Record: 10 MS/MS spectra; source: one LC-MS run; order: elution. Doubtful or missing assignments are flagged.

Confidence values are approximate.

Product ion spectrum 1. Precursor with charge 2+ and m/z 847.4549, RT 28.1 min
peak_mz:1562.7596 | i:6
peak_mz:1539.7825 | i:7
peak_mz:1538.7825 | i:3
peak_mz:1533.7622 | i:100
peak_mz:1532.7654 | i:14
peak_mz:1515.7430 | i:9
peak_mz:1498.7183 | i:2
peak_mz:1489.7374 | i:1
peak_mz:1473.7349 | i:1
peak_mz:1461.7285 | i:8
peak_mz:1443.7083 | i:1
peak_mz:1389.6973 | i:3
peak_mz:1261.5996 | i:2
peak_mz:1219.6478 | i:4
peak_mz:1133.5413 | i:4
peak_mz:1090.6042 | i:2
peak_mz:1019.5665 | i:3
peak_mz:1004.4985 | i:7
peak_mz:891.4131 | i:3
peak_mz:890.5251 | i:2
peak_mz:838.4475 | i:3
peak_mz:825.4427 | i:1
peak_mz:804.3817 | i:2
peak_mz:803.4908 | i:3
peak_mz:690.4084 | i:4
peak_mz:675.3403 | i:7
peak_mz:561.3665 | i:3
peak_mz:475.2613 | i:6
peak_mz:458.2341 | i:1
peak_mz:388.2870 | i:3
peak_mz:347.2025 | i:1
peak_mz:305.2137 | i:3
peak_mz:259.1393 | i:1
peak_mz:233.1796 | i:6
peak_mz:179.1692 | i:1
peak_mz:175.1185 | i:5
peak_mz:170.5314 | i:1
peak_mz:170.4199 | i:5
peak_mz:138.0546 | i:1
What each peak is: 675.3403 (y(6)), 1004.4985 (y(9)), 475.2613 (y(4)), 175.1185 (y(1)), 1133.5413 (y(10)), 690.4084 (b(3)), 1219.6478 (b(8)), 305.2137 (intact tag), 1019.5665 (b(6)), 838.4475 (precursor-18^2), 891.4131 (y(8)), 561.3665 (b(2)), 803.4908 (b(4)), 1090.6042 (b(7)), 1261.5996 (y(11)), 804.3817 (y(7)), 890.5251 (b(5)), 259.1393 (y(2)-17), 347.2025 (y(3)), 458.2341 (y(4)-17)
Proposed peptide: K(tmtpro)QELSEAEQATR - 0.60; (tmtpro)-KQELSEAEQATR - 0.40
Localization is not certain.

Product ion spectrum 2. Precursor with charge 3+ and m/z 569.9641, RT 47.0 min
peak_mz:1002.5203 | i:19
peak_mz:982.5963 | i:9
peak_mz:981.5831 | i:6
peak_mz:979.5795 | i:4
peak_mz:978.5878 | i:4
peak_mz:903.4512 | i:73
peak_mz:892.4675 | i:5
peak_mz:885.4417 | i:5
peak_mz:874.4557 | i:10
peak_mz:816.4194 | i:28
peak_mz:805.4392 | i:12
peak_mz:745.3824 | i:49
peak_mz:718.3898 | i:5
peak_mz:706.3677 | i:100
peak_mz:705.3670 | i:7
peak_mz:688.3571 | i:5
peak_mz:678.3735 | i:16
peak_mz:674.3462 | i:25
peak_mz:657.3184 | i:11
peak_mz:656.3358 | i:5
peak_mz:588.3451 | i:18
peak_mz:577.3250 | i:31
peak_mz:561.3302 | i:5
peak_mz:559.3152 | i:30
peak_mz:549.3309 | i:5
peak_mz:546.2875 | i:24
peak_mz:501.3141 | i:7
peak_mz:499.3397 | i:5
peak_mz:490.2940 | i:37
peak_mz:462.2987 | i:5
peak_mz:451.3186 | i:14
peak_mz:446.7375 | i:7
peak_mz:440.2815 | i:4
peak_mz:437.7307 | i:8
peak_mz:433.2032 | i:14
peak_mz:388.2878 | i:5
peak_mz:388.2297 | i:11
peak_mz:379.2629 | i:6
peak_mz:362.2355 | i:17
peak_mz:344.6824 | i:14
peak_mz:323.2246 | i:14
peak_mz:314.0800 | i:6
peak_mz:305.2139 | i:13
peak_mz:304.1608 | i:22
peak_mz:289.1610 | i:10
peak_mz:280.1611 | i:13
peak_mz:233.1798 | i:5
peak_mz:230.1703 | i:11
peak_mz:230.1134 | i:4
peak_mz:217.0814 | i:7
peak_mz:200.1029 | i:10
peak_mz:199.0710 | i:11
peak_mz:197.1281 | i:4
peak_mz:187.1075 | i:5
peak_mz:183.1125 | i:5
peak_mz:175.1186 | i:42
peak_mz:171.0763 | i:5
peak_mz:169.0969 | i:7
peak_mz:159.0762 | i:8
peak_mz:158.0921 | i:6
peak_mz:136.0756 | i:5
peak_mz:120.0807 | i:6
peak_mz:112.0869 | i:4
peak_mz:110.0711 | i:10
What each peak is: 706.3677 (b(4)), 903.4512 (y(8)), 745.3824 (y(6)), 175.1186 (y(1)), 490.2940 (b(2)), 577.3250 (b(3)), 559.3152 (b(3)-18), 816.4194 (y(7)), 674.3462 (y(5)), 546.2875 (y(4)), 304.1608 (y(2)), 1002.5203 (y(9)), 362.2355 (b(1)), 678.3735 (a(4)), 433.2032 (y(3)), 305.2139 (intact tag), 805.4392 (b(5)), 199.0710 (int(SE-18)), 657.3184 (y(5)-17), 874.4557 (b(6)-18), 200.1029 (int(AQ)), 159.0762 (int(SA)), 217.0814 (int(SE)), 169.0969 (int(VS-18)), 158.0921 (y(1)-17), 688.3571 (b(4)-18), 885.4417 (y(8)-18), 892.4675 (b(6)), 656.3358 (y(5)-18), 549.3309 (a(3)), 187.1075 (int(VS)), 462.2987 (a(2)), 112.0869 (immonium R-17), 230.1134 (int(SAA))
Proposed peptide: (tmtpro)-GQSEVSAAQLQ(deam)ER - 0.99

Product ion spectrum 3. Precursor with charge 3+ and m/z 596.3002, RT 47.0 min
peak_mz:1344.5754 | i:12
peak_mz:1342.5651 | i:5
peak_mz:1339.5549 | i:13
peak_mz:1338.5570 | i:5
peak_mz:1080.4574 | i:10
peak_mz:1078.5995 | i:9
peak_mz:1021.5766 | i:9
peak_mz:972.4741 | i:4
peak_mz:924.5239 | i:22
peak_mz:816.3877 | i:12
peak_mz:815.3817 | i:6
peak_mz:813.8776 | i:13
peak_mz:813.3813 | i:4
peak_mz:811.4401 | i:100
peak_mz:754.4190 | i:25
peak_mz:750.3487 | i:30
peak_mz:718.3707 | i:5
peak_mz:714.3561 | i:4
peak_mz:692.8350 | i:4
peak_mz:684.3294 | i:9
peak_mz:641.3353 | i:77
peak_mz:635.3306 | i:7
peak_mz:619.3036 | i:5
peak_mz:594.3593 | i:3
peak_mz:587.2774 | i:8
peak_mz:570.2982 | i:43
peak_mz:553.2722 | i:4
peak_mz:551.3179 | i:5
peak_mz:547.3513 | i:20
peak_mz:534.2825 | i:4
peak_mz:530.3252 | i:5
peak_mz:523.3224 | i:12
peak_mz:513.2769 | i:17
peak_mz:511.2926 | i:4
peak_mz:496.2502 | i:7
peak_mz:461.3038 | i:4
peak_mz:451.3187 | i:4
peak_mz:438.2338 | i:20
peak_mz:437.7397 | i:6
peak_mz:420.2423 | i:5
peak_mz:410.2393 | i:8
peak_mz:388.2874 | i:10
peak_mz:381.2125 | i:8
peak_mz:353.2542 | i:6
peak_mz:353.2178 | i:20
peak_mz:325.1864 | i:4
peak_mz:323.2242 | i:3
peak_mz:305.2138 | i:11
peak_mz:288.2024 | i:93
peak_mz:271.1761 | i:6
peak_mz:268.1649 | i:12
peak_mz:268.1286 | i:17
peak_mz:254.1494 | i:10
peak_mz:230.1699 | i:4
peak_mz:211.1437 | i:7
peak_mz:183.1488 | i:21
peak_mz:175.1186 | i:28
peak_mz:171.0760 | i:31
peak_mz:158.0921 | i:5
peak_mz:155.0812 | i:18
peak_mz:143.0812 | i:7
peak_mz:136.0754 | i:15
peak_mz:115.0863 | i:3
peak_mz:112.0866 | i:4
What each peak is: 288.2024 (y(2)), 750.3487 (b(10)^2), 175.1186 (y(1)), 136.0754 (immonium Y), 305.2138 (intact tag), 684.3294 (y(11)^2), 635.3306 (b(3)), 271.1761 (y(2)-17), 437.7397 (y(7)^2), 158.0921 (y(1)-17), 718.3707 (y(6)), 619.3036 (y(5)), 420.2423 (b(1)), 112.0866 (immonium R-17), 972.4741 (y(8)-17), 534.2825 (b(2)), 692.8350 (b(9)^2)
Proposed peptide: (tmtpro)-DNTYN(deam)RVSEDLR - 0.99

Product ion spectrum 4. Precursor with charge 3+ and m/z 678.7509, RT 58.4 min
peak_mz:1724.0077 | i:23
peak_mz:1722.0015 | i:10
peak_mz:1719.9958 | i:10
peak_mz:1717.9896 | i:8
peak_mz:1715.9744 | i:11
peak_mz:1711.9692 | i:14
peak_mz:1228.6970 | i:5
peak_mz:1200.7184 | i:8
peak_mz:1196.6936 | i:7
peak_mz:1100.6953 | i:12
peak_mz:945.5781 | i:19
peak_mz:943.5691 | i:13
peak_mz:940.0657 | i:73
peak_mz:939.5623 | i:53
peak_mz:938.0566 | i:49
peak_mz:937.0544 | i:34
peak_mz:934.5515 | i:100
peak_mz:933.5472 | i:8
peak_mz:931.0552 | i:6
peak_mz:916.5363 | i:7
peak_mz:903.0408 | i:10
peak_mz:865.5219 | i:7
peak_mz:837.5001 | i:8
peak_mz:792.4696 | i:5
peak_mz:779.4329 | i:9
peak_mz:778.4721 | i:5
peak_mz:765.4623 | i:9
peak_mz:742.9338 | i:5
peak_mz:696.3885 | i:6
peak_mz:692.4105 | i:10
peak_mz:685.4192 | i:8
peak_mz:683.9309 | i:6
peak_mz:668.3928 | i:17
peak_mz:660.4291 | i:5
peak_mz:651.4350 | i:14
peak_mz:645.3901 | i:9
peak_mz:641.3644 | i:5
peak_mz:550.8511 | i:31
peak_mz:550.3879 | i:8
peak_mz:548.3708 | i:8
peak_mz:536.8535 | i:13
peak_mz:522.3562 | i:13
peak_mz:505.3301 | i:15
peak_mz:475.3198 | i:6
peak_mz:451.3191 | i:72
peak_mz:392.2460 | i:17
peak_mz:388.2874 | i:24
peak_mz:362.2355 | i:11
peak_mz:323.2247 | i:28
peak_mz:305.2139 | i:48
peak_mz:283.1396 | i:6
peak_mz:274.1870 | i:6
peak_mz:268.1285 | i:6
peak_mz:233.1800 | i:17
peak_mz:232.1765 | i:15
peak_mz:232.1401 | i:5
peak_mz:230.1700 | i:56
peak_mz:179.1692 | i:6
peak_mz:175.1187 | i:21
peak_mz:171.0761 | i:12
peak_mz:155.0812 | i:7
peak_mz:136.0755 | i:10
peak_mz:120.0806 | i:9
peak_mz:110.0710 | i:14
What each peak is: 934.5515 (y(6)), 451.3191 (y(1)), 305.2139 (intact tag), 550.8511 (b(4)^2), 668.3928 (b(3)), 392.2460 (b(1)), 505.3301 (b(2)), 651.4350 (y(3)), 1100.6953 (b(4)), 136.0755 (immonium Y), 692.4105 (b(7)^2), 765.4623 (y(8)^2), 837.5001 (y(5)), 550.3879 (y(2)), 916.5363 (y(6)-18), 683.9309 (y(7)^2), 742.9338 (b(8)^2), 792.4696 (b(9)^2)
Proposed peptide: (tmtpro)-SIYK(tmtpro)PGQ(deam)TVK(tmtpro) - 0.98

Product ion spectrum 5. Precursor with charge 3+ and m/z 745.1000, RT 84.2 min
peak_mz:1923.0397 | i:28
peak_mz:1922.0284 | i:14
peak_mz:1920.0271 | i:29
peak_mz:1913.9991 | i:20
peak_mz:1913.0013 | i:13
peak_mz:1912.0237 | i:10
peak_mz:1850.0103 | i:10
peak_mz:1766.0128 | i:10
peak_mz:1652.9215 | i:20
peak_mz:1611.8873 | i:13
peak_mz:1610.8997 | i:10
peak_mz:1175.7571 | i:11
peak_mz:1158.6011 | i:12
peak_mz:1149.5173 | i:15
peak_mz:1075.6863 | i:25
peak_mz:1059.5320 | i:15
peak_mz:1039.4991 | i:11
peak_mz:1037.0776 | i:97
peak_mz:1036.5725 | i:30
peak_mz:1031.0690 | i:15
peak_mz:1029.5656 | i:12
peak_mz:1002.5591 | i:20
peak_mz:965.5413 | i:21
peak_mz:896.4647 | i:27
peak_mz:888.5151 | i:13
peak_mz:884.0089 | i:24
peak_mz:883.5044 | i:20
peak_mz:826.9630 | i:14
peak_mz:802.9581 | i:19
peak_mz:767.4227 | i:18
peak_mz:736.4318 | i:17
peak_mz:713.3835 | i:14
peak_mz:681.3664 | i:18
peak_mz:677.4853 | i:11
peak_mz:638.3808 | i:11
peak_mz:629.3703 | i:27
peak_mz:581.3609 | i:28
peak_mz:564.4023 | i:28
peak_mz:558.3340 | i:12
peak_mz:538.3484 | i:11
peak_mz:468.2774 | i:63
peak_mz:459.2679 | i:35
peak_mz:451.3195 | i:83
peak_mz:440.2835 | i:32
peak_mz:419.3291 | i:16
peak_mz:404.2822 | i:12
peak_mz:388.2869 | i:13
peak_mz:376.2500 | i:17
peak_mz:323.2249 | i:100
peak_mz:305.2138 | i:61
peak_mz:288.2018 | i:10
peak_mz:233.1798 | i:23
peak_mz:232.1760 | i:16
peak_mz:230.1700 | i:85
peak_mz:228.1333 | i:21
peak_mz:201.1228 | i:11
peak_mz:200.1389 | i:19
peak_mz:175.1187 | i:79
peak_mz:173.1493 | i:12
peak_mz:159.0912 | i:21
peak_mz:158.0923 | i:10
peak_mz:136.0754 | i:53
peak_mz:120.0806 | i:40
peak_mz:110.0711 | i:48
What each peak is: no assignments
Proposed peptide: none found

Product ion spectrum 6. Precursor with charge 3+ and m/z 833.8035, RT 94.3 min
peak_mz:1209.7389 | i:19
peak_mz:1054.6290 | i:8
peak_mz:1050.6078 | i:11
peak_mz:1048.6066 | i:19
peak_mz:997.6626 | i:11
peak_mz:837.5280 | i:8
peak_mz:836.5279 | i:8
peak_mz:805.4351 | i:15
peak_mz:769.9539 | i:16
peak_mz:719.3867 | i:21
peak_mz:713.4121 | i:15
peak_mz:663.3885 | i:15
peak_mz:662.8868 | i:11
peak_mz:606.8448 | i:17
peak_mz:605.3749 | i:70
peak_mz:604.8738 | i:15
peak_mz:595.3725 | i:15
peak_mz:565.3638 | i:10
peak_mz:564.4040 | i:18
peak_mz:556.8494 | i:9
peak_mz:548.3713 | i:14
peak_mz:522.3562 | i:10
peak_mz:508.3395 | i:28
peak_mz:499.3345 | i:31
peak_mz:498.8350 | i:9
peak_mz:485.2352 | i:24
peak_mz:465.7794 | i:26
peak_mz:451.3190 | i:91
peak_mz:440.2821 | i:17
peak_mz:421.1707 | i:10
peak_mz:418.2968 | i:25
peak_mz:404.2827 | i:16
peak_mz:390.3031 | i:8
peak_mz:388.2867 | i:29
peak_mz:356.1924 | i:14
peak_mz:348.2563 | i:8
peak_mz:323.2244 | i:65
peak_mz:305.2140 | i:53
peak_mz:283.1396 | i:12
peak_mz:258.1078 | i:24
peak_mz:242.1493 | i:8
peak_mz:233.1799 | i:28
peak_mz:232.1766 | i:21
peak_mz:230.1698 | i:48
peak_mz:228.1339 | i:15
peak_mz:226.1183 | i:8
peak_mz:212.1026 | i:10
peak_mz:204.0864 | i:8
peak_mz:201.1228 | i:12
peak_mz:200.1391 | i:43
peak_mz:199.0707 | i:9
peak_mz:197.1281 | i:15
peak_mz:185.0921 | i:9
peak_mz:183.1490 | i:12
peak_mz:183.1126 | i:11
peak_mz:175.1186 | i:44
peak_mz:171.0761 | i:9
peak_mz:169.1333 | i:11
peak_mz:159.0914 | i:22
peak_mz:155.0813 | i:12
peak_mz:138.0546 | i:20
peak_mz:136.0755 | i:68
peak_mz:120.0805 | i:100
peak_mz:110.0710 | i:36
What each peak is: 451.3190 (y(1)), 605.3749 (y(6)^2), 136.0755 (immonium Y), 305.2140 (intact tag), 200.1391 (a(2)), 499.3345 (y(4)^2), 508.3395 (y(2)), 485.2352 (b(4)), 1209.7389 (y(6)), 769.9539 (y(9)^2), 663.3885 (y(7)^2 isotope), 228.1339 (b(2)), 713.4121 (y(8)^2), 356.1924 (b(3)), 662.8868 (y(7)^2), 997.6626 (y(4)), 421.1707 (int(QEY)), 556.8494 (y(5)^2)
Proposed peptide: NIQEYLSILTDPDGK(tmtpro)GK(tmtpro) - 0.99

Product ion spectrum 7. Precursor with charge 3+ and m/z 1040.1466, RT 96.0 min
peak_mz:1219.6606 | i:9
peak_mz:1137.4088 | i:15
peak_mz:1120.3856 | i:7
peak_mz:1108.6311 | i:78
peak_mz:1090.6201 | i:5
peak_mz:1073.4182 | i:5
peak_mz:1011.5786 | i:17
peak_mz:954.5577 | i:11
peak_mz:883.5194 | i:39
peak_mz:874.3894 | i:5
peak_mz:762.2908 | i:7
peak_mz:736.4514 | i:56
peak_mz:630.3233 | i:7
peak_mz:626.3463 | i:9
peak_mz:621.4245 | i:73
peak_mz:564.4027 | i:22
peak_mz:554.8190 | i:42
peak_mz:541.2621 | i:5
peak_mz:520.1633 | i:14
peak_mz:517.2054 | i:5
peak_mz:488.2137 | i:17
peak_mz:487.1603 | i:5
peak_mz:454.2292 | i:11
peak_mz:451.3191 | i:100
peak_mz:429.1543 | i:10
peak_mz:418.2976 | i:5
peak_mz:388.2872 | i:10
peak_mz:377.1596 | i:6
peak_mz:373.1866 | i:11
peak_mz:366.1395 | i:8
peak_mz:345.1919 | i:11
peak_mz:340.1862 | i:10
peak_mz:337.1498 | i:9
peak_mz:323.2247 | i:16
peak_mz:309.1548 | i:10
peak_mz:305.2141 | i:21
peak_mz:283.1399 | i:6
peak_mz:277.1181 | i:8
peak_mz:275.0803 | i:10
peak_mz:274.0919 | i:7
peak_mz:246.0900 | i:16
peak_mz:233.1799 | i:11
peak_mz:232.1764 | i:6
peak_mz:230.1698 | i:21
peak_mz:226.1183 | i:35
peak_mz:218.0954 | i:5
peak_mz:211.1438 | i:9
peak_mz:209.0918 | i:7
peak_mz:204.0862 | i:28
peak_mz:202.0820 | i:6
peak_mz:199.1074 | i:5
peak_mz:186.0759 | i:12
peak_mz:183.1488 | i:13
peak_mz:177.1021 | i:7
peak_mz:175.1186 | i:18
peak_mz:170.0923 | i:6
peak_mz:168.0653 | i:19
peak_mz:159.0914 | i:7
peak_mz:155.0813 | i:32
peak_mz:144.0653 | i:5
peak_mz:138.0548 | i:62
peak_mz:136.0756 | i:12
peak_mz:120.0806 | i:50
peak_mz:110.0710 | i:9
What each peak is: 451.3191 (y(1)), 1108.6311 (y(8)), 621.4245 (y(3)), 736.4514 (y(4)), 120.0806 (immonium F), 554.8190 (y(8)^2), 883.5194 (y(5)), 226.1183 (int(PGA)), 155.0813 (int(PG)), 564.4027 (y(2)), 305.2141 (intact tag), 1011.5786 (y(7)), 488.2137 (int(PGAFD)), 246.0900 (b(2)), 1137.4088 (b(10)), 520.1633 (b(4)), 183.1488 (int(PL-28)), 373.1866 (int(PGAF)), 954.5577 (y(6)), 454.2292 (int(NPLE)), 340.1862 (int(PLE)), 275.0803 (int(NC(cam))), 1219.6606 (y(9)-18), 211.1438 (int(PL)), 277.1181 (int(FE)), 1120.3856 (b(10)-17), 762.2908 (b(6)), 202.0820 (int(NS)), 1090.6201 (y(8)-18), 517.2054 (int(NC(cam)IE)), 541.2621 (int(PLENS)), 1073.4182 (b(10)-64), 218.0954 (a(2))
Proposed peptide: NMNC(cam)IEM(ox)GGNPLENSGFEPGAFDGLK(tmtpro) - 0.90

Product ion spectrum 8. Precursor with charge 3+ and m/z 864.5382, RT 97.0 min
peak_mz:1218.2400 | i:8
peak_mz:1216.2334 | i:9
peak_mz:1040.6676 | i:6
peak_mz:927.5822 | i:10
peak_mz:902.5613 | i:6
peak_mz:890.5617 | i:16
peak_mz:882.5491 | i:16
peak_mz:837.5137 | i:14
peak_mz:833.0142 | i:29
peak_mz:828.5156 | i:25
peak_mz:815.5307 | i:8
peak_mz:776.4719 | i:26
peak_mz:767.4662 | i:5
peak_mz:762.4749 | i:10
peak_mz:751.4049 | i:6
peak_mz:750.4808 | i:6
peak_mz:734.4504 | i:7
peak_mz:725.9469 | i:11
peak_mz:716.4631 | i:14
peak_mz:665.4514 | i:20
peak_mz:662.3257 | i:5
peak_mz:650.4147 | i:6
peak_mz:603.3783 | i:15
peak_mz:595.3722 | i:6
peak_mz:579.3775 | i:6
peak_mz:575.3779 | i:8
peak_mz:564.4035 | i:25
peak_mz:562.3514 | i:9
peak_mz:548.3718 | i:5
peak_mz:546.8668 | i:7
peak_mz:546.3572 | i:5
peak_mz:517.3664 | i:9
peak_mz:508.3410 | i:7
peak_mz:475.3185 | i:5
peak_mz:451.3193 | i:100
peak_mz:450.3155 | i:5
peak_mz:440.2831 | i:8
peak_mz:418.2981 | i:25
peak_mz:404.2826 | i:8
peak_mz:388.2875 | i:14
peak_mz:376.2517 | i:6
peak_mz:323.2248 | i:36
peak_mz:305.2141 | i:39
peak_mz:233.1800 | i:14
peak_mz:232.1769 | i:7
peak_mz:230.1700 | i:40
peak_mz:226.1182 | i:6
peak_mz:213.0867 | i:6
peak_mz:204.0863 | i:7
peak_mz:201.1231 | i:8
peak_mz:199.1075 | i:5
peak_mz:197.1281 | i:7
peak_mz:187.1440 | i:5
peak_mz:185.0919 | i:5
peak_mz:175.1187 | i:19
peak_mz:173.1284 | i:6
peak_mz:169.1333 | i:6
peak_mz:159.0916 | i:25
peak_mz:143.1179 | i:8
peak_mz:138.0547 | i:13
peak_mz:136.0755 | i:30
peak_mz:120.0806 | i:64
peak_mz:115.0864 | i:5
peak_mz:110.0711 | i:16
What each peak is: 451.3193 (y(1)), 120.0806 (immonium F), 305.2141 (intact tag), 136.0755 (immonium Y), 833.0142 (b(10)^2), 776.4719 (b(9)^2), 564.4035 (y(2)), 418.2981 (b(1)), 828.5156 (y(4)), 665.4514 (y(3)), 882.5491 (b(11)^2), 725.9469 (b(8)^2), 927.5822 (y(5)), 517.3664 (b(2)), 562.3514 (y(7)-18^2), 575.3779 (b(5)^2), 546.8668 (b(4)^2), 1040.6676 (y(6)), 767.4662 (b(9)-18^2)
Proposed peptide: (tmtpro)-LVK(tmtpro)E(me)GPFGTLVYTIK(tmtpro) - 0.90

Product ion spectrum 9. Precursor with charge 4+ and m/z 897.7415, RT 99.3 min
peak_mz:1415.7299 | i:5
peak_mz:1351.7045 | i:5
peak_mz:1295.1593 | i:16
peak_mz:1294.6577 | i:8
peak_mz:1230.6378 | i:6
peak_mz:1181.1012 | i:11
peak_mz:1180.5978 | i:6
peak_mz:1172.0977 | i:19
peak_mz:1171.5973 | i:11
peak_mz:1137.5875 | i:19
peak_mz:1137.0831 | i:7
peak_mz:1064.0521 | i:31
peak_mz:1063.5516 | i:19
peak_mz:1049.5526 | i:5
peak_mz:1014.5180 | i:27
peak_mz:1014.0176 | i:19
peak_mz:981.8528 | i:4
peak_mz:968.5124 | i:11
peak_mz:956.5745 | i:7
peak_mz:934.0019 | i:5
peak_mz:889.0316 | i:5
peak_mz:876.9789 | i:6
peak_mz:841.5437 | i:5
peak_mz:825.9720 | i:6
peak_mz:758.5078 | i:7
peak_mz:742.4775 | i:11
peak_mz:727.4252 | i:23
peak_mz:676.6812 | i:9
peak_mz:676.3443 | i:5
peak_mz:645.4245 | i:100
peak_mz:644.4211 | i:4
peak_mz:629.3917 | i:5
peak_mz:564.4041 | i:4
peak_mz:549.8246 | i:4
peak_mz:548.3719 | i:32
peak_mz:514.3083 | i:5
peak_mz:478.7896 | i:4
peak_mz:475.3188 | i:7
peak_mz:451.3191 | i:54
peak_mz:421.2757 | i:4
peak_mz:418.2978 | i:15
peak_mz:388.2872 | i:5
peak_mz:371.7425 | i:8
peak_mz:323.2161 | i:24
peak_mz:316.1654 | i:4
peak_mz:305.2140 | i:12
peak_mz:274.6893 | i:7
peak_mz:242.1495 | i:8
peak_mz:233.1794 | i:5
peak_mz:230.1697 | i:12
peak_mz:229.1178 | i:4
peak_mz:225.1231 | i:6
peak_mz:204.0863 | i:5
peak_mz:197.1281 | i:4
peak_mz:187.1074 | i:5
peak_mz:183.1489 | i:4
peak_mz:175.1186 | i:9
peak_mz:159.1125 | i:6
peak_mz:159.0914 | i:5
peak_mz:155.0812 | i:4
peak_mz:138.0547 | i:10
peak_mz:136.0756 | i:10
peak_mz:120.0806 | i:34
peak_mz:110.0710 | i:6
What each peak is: 645.4245 (y(3)), 451.3191 (y(1)), 120.0806 (immonium F), 548.3719 (y(2)), 1064.0521 (b(18)^2 isotope), 1014.5180 (b(17)^2 isotope), 323.2161 (y(3)^2), 727.4252 (b(12)^2), 1063.5516 (b(18)^2), 1137.5875 (b(19)^2 isotope), 1014.0176 (b(17)^2), 1172.0977 (b(20)-17^2), 1295.1593 (b(22)^2 isotope), 418.2978 (b(1)), 305.2140 (intact tag), 742.4775 (b(5)), 1181.1012 (b(20)^2 isotope), 1171.5973 (b(20)-18^2), 242.1495 (int(LQ)), 1294.6577 (b(22)^2), 1137.0831 (b(19)^2), 274.6893 (y(2)^2), 758.5078 (y(4)), 475.3188 (b(2)), 956.5745 (b(7)), 876.9789 (b(15)^2), 159.1125 (int(SV-28)), 1180.5978 (b(20)^2), 934.0019 (b(16)^2), 841.5437 (b(6)), 187.1074 (int(SV)), 629.3917 (b(4)), 155.0812 (int(GP)), 229.1178 (int(VE))
Proposed peptide: (tmtpro)-LGPGLVDAAQARPSDNC(cam)VFSVELQLPPK(tmtpro) selected as M+1 - 0.70; (tmtpro)-LGPGLVDAAQARPSDNC(cam)VFSVELQ(deam)LPPK(tmtpro) - 0.10; other - 0.20

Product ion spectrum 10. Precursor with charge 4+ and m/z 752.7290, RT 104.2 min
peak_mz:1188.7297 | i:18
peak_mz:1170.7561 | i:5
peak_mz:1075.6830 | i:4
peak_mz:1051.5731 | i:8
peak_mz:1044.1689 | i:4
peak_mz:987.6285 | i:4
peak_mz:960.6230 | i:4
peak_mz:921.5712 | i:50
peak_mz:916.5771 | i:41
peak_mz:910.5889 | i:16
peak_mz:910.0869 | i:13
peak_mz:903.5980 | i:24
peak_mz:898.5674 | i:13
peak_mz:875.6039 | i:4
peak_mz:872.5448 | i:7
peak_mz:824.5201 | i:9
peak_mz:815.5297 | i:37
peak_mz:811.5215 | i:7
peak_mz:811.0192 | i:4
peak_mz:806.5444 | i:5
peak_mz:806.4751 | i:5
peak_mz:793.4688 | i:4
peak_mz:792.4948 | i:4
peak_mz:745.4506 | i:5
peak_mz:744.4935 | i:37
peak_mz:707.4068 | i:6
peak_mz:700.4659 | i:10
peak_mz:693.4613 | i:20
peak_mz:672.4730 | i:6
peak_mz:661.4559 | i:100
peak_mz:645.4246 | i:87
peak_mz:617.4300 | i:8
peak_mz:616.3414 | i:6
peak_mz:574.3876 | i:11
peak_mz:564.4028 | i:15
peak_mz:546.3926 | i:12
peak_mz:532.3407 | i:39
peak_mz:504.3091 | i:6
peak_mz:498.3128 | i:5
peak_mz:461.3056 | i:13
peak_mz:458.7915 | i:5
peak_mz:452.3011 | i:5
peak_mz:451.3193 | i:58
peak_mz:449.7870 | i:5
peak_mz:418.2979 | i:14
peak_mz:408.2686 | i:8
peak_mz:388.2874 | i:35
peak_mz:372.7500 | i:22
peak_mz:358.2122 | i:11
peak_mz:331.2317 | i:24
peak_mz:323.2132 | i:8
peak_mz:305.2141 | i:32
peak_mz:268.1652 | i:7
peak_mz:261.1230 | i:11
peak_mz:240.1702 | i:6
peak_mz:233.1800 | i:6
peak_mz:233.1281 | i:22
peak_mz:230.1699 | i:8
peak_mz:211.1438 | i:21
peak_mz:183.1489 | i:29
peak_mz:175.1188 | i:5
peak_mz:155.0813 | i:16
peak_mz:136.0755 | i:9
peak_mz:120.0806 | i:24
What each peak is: 661.4559 (y(3)), 645.4246 (b(3)), 451.3193 (y(1)), 921.5712 (y(5)), 916.5771 (b(6)), 532.3407 (b(2)), 744.4935 (b(4)), 815.5297 (b(5)), 305.2141 (intact tag), 183.1489 (int(PL-28)), 331.2317 (y(3)^2), 903.5980 (int(PLFLK(tmtpro))), 120.0806 (immonium F), 233.1281 (int(PY-28)), 211.1438 (int(PL)), 693.4613 (int(FLK(tmtpro))), 1188.7297 (y(8)), 910.5889 (b(11)^2 isotope), 155.0813 (int(PG)), 564.4028 (y(2)), 418.2979 (b(1)), 898.5674 (b(6)-18), 910.0869 (b(11)^2), 546.3926 (y(2)-18), 358.2122 (int(PLF)), 261.1230 (int(PY)), 700.4659 (int(LK(tmtpro)PG)), 824.5201 (y(4)), 136.0755 (immonium Y), 617.4300 (a(3)), 268.1652 (int(PGI)), 811.5215 (y(9)^2 isotope), 806.5444 (int(LFLK(tmtpro))), 811.0192 (y(9)^2)
Proposed peptide: (tmtpro)-LNLVATPLFLK(tmtpro)PGIPYPIK(tmtpro) selected as M+1 - 0.99

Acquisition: The biological source of the sample is Homo sapiens. The enzyme used for digestion was trypsin. Mass spectrometer: Orbitrap Exploris 480. Fragmentation method: HCD.